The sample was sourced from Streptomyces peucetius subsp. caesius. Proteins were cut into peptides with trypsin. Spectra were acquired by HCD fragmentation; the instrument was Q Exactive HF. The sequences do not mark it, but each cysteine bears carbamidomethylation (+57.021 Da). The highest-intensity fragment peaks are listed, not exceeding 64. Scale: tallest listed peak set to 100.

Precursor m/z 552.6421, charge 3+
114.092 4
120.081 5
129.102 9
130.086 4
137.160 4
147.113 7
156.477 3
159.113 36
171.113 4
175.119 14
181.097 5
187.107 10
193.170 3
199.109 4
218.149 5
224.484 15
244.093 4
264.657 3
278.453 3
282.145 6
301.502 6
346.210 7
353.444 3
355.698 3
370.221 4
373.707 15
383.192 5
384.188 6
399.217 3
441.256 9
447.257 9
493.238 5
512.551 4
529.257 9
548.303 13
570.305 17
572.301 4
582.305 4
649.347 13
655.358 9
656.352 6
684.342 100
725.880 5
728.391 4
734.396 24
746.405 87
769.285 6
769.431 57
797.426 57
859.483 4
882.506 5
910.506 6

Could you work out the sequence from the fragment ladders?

The precursor ion at m/z 552.6421 carries charge 3+, so its neutral mass is 1654.904 Da.

y fragments, read from the C-terminus, starting with one water and one proton (19.018):
y1 147.113: +128.095 = K
y2 218.149: +71.036 = A
y? 346.210: +128.061 = a gap (could be Q, or A + G, in either order)
y? 447.257: +101.047 = T
y? 548.303: +101.046 = T
y? 649.347: +101.044 = T
y? 746.405: +97.058 = P
y? 859.483: +113.078 = L/I
Remainder from the last y ion to MH+: 796.43 = unidentified residues

b ions read from the N-terminal end; the starting point is a proton (1.007):
b? 370.221: +369.214 = unidentified residues
b? 441.256: +71.035 = A
b? 570.305: +129.049 = E
b? 684.342: +114.037 = N
b? 797.426: +113.084 = L/I
b? 910.506: +113.080 = L/I

The steps fix (369.214 Da)AENLLPTTT(128.061 Da)AK, where a mass stands for residues that they leave open. L is written for L/I.

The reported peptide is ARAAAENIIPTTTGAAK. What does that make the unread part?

369.214 Da is ARAA, whose residues add up to 369.212.
128.061 Da is GA, whose residues add up to 128.059.
The whole peptide comes to 1654.900 Da, against 1654.904 measured.

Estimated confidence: 99%
Labelled peaks: 684.342 -> b7, 746.405 -> y8, 797.426 -> b8, 769.431 -> a8, 570.305 -> b6, 373.707 -> y8++, 548.303 -> y6, 649.347 -> y7, 129.102 -> y1-H2O, 441.256 -> b5, 447.257 -> y5, 346.210 -> y4, 147.113 -> y1, 656.352 -> a7, 910.506 -> b9, 181.097 -> PT-H2O internal, 218.149 -> y2, 171.113 -> PT-CO internal, 199.109 -> PT internal, 244.093 -> EN internal, 728.391 -> y8-H2O, 370.221 -> b4, 130.086 -> y1-NH3, 859.483 -> y9, 399.217 -> b8++